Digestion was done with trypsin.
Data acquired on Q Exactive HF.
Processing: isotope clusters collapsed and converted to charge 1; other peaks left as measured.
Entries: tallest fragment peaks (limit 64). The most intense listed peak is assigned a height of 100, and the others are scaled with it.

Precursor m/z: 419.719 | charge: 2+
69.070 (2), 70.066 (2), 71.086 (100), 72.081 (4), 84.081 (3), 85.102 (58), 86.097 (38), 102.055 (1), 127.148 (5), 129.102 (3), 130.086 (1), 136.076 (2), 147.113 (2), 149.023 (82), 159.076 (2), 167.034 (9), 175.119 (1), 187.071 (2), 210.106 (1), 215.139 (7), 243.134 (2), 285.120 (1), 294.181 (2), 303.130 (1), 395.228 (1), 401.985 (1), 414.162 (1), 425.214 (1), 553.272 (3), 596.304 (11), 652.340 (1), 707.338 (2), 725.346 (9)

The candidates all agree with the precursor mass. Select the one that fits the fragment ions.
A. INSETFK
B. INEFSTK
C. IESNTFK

IESNTFK, choice C. Matching b and y ions: 4 for A, 2 for B and 6 for C.

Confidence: near certain
Interpreted peaks: 84.081 K-NH3 immonium | 86.097 L/I immonium | 102.055 E immonium | 129.102 y1-H2O | 130.086 y1-NH3 | 147.113 y1 | 215.139 a2 | 243.134 b2 | 285.120 internal-SNT-H2O | 294.181 y2 | 303.130 internal-SNT | 395.228 y3 | 596.304 y5 | 707.338 y6-H2O | 725.346 y6